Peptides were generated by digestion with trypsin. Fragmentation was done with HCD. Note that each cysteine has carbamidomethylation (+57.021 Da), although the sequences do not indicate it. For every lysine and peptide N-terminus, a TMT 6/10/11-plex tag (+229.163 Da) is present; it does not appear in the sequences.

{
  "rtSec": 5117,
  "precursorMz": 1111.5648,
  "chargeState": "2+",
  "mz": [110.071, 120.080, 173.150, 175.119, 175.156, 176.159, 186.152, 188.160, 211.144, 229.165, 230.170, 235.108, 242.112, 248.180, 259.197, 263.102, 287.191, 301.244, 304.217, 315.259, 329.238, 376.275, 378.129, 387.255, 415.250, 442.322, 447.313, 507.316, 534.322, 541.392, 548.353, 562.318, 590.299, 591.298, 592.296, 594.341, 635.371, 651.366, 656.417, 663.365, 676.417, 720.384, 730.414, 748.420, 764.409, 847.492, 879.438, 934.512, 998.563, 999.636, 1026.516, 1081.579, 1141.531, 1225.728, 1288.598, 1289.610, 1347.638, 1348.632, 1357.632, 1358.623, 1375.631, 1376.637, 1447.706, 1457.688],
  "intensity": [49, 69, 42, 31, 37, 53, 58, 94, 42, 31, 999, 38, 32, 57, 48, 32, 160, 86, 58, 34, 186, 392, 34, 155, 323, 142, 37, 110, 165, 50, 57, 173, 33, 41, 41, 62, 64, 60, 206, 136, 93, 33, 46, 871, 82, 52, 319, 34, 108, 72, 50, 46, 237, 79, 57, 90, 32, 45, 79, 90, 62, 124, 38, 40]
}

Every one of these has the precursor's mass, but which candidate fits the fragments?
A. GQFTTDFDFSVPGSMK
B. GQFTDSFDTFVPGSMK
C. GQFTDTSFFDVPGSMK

Answer: A

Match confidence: near certain
Marked peaks: 120.080 = imm F, 230.170 = tag ion, 235.108 = FS internal, 242.112 = PGS internal, 259.197 = a1, 263.102 = DF internal, 287.191 = b1, 376.275 = y1, 378.129 = DFD internal, 387.255 = a2, 415.250 = b2, 507.316 = y2, 534.322 = a3, 562.318 = b3, 590.299 = y9-NH3++, 594.341 = y3, 635.371 = a4, 651.366 = y4, 663.365 = b4, 730.414 = y5-H2O, 748.420 = y5, 764.409 = b5, 847.492 = y6, 879.438 = b6, 934.512 = y7, 1026.516 = b7, 1081.579 = y8, 1141.531 = b8, 1288.598 = b9, 1289.610 = b9 iso1, 1347.638 = a10, 1348.632 = a10 iso1, 1357.632 = b10-H2O, 1358.623 = b10-NH3, 1375.631 = b10, 1457.688 = b11-NH3